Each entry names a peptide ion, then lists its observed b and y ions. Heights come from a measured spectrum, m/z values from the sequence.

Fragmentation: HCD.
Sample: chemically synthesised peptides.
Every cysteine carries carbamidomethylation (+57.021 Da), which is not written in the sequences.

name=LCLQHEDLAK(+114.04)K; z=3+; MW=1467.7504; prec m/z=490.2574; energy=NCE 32
# Product m/z  I  ion
678.340  1.00  y10++
477.754  0.60  y7++
598.325  0.47  y9++
274.122  0.39  b2
954.500  0.34  y7
817.441  0.25  y6
389.251  0.24  y2
688.399  0.22  y5
460.288  0.21  y3
573.372  0.17  y4
147.113  0.16  y1
896.393  0.09  b7
541.783  0.08  y8++
448.700  0.04  b7++
1082.559  0.04  y8
387.206  0.03  b3
326.665  0.02  b5++
515.265  0.02  b4
652.324  0.02  b5
661.830  0.02  b10++
391.187  0.01  b6++

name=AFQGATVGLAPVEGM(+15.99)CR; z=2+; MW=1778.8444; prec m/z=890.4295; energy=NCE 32
# Product m/z  I  ion
1105.513  1.00  y10
864.370  0.93  y7
935.407  0.56  y8
1241.652  0.37  b13
1204.581  0.28  y11
1305.629  0.26  y12
539.206  0.18  y4
1048.491  0.17  y9
347.171  0.15  b3
404.193  0.15  b4
1433.688  0.15  y14
219.113  0.13  b2
668.249  0.09  y5
1376.666  0.07  y13
175.119  0.06  y1
576.278  0.06  b6
335.150  0.05  y2
732.367  0.05  b8
675.346  0.01  b7
845.452  0.01  b9
916.489  0.01  b10

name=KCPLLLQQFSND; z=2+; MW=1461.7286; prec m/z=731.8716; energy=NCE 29
# Product m/z  I  ion
612.354  1.00  b5
248.088  0.96  y2
725.438  0.92  b6
289.133  0.83  b2
981.555  0.76  b8
853.496  0.62  b7
335.120  0.60  y3
1128.623  0.45  b9
499.270  0.43  b4
482.188  0.32  y4
610.247  0.31  y5
491.281  0.28  b8++
427.252  0.25  b7++
1215.655  0.24  b10
738.305  0.23  y6
564.815  0.20  b9++
363.223  0.17  b6++
851.389  0.17  y7
1174.610  0.16  y10
608.331  0.11  b10++
386.186  0.09  b3
134.045  0.07  y1

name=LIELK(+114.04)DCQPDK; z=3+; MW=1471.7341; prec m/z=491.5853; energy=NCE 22
# Product m/z  I  ion
623.790  1.00  y9++
680.332  0.41  y10++
227.175  0.32  b2
359.193  0.23  y3
559.269  0.22  y8++
502.727  0.18  y7++
762.309  0.14  y6
356.218  0.09  b3
647.282  0.07  y5
1004.447  0.05  y7
147.113  0.04  y1
487.251  0.03  y4
413.737  0.02  b6++
469.302  0.02  b4
262.140  0.01  y2
324.145  0.01  y5++
493.752  0.01  b7++
826.467  0.01  b6
1117.531  0.01  y8

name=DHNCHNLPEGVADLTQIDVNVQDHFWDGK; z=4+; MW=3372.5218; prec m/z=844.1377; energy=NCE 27
# Product m/z  I  ion
891.353  1.00  b7
446.180  0.92  b7++
828.399  0.89  y22+++
730.305  0.82  b13++
389.638  0.73  b6++
901.429  0.66  y15++
1051.003  0.58  y18++
587.738  0.57  b10++
637.273  0.54  b11++
786.876  0.54  y13++
1242.095  0.49  y22++
1015.484  0.44  y17++
623.286  0.38  y10++
672.791  0.35  b12++
559.228  0.33  b9++
204.134  0.32  y2
1129.048  0.28  y20++
850.905  0.23  y14++
778.269  0.20  b6
253.093  0.19  b2
957.971  0.19  y16++
1245.565  0.17  y10
837.370  0.16  b15++
1032.453  0.15  y8
1459.660  0.15  y12
505.241  0.14  y4
494.706  0.13  b8++
652.309  0.13  y5
789.368  0.13  y6
319.161  0.11  y3
904.395  0.11  y7
1193.569  0.11  y21++
1344.633  0.09  y11
1100.537  0.08  y19++
1273.538  0.06  b11
332.616  0.05  b5++
1131.522  0.05  y9
1174.469  0.05  b10
1572.744  0.05  y13
367.136  0.04  b3
566.265  0.04  y9++
1041.153  0.04  y27+++
1057.472  0.04  b27+++
1117.448  0.04  b9
147.113  0.03  y1
527.167  0.03  b4
558.583  0.03  b15+++
1064.990  0.03  b19++
1298.638  0.03  y23++
452.701  0.02  y7++
677.306  0.02  b18+++
866.094  0.02  y23+++
1003.138  0.02  y26+++

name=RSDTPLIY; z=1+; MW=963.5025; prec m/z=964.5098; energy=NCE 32
# Product m/z  I  ion
359.167  1.00  b3
460.215  0.30  b4
783.436  0.30  b7
670.352  0.13  b6
505.302  0.09  y4
244.140  0.06  b2
295.165  0.04  y2

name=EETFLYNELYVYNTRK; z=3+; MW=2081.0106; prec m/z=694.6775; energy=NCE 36
# Product m/z  I  ion
943.500  1.00  y7
681.368  0.71  y5
780.436  0.60  y6
1056.584  0.41  y8
1299.669  0.22  y10
518.305  0.20  y4
1185.626  0.18  y9
259.092  0.17  b2
731.870  0.09  y11++
404.262  0.07  y3
1462.733  0.07  y11
303.214  0.05  y2
360.140  0.05  b3
472.253  0.05  y7++
788.412  0.05  y12++
650.338  0.04  y10++
528.795  0.03  y8++
620.293  0.02  b5
147.113  0.01  y1
341.188  0.01  y5++
390.722  0.01  y6++
593.317  0.01  y9++

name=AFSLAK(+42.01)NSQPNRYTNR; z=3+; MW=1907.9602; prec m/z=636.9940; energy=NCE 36
# Product m/z  I  ion
845.935  1.00  y14++
745.877  0.92  y12++
710.358  0.44  y11++
802.419  0.35  y13++
625.305  0.31  y10++
219.113  0.21  b2
568.284  0.16  y9++
175.119  0.14  y1
460.738  0.11  y7++
306.145  0.09  b3
553.273  0.03  y4

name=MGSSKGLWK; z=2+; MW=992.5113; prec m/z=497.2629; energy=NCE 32
# Product m/z  I  ion
862.478  1.00  y8
147.113  0.61  y1
431.743  0.48  y8++
805.457  0.29  y7
189.069  0.26  b2
503.298  0.23  y4
333.192  0.21  y2
718.425  0.19  y6
661.334  0.14  b7
403.232  0.11  y7++
631.393  0.07  y5
847.413  0.07  b8
276.101  0.05  b3

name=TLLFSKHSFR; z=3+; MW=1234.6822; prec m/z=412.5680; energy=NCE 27
# Product m/z  I  ion
511.283  1.00  y8++
454.741  0.50  y7++
546.278  0.31  y4
761.405  0.24  y6
215.139  0.22  b2
381.206  0.20  y6++
409.219  0.13  y3
567.825  0.11  y9++
273.643  0.06  y4++
674.373  0.06  y5
908.474  0.05  y7
175.119  0.04  y1
337.690  0.04  y5++
322.187  0.02  y2
328.223  0.01  b3